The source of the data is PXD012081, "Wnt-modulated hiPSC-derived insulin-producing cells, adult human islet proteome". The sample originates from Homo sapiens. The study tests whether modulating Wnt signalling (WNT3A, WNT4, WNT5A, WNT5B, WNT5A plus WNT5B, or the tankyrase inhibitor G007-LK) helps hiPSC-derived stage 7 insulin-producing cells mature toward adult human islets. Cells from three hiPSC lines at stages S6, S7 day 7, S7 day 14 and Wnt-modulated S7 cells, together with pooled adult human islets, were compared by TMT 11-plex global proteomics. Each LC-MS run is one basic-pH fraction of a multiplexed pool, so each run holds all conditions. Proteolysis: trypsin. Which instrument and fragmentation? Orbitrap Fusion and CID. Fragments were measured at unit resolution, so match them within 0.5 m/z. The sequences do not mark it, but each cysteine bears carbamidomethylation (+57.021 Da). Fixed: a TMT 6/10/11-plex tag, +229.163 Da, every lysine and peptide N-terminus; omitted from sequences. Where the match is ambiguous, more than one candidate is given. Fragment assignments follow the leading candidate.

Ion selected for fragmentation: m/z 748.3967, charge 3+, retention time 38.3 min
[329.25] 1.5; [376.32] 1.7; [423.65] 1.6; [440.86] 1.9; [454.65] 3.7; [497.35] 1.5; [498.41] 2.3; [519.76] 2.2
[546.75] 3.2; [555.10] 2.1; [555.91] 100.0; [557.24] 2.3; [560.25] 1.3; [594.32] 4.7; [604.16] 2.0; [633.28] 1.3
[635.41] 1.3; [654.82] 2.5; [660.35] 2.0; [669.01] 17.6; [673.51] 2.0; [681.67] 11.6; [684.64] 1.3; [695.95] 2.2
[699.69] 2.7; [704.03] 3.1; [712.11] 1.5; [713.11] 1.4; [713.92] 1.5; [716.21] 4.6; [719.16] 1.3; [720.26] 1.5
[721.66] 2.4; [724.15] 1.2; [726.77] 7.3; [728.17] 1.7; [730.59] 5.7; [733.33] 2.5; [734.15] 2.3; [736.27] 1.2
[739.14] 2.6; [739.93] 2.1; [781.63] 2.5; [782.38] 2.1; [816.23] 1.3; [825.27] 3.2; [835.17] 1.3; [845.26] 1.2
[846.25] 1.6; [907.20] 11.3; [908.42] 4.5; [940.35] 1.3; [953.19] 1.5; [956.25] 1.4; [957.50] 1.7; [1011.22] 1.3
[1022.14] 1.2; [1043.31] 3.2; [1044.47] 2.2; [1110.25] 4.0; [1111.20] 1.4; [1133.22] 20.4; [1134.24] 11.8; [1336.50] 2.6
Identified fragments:
* 594.32 = y(6)
* 907.20 = y(9) +PES
* 1133.22 = y(11) +PE
* 498.41 = b(5)++
* 1110.25 = b(6) +D
* 555.91 = b(6)++
* 604.16 = b(7)++ +P
* 1336.50 = b(8) +E
* 669.01 = b(8)++
* 781.63 = b(10)++ +PE
* 825.27 = b(11)++ +S
* 1111.20 = b(6) 13C
* 1134.24 = y(11) 13C
Rank 1: KTGYSDPEPESPPAPGR
Confidence: 99%
Formula: C93[13C]8H157N23[15N]2O32
Theoretical neutral mass: 2242.1636 Da
Cleavages seen: 6 of 16
Protein match: Lipase maturation factor 1 (LMF1, Q96S06)
Protein positions: 19-35
Species: Homo sapiens
Neutral mass: 2242.168 Da
Order taken from the database: K1-S5, P9-E10, P12-R17